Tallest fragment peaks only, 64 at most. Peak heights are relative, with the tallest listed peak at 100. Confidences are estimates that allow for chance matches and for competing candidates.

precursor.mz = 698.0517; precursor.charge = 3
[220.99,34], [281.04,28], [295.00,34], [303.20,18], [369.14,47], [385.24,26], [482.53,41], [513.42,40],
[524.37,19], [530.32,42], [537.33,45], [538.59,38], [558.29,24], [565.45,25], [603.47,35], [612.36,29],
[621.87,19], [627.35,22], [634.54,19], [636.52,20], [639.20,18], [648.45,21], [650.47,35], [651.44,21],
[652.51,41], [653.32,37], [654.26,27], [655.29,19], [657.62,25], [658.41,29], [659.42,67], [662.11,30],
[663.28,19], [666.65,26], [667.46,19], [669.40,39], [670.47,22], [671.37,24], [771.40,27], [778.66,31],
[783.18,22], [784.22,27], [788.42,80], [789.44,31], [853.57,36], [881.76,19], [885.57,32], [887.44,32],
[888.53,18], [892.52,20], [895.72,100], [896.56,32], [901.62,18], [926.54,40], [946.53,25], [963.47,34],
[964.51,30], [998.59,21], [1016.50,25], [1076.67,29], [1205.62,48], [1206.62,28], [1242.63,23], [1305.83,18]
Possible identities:
1. (+27.99)-KPIAVLQNALEVEEQVQR (50%)
2. K(+27.99)PIAVLQNALEVEEQVQR (5%)
3. none of these (45%)
Localization is not certain.
Measured neutral mass: 2091.133 Da
Identified fragments, assuming the first:
[220.99,34] "unassigned", [281.04,28] "unassigned", [295.00,34] "unassigned", [303.20,18] "y2", [369.14,47] "unassigned", [385.24,26] "y3-NH3", [482.53,41] "b9^2", [513.42,40] "unassigned",
[524.37,19] "unassigned", [530.32,42] "y4", [537.33,45] "b5", [538.59,38] "b10^2", [558.29,24] "unassigned", [565.45,25] "y9^2", [603.47,35] "b11^2", [612.36,29] "unassigned",
[621.87,19] "unassigned", [627.35,22] "unassigned", [634.54,19] "unassigned", [636.52,20] "unassigned", [639.20,18] "unassigned", [648.45,21] "unassigned", [650.47,35] "b6", [651.44,21] "unassigned",
[652.51,41] "unassigned", [653.32,37] "unassigned", [654.26,27] "unassigned", [655.29,19] "unassigned", [657.62,25] "unassigned", [658.41,29] "unassigned", [659.42,67] "y5", [662.11,30] "unassigned",
[663.28,19] "unassigned", [666.65,26] "unassigned", [667.46,19] "unassigned", [669.40,39] "unassigned", [670.47,22] "unassigned", [671.37,24] "unassigned", [771.40,27] "y6-NH3", [778.66,31] "y13^2",
[783.18,22] "unassigned", [784.22,27] "unassigned", [788.42,80] "y6", [789.44,31] "y6 iso1", [853.57,36] "unassigned", [881.76,19] "unassigned", [885.57,32] "unassigned", [887.44,32] "y7",
[888.53,18] "y7 iso1", [892.52,20] "b8", [895.72,100] "b16^2", [896.56,32] "unassigned", [901.62,18] "unassigned", [926.54,40] "unassigned", [946.53,25] "b9-NH3", [963.47,34] "b9",
[964.51,30] "unassigned", [998.59,21] "y8-H2O", [1016.50,25] "y8", [1076.67,29] "b10", [1205.62,48] "b11", [1206.62,28] "b11 iso1", [1242.63,23] "unassigned", [1305.83,18] "unassigned"

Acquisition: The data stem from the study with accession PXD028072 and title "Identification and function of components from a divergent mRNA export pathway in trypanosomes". organism=Trypanosoma cruzi Dm28c. The sample: strain: Dm28c; genotype: wild type. Peptides were produced with trypsin as the protease. MS used: LTQ Orbitrap XL ETD. Fragment masses are of low resolution, good to about 0.5 m/z.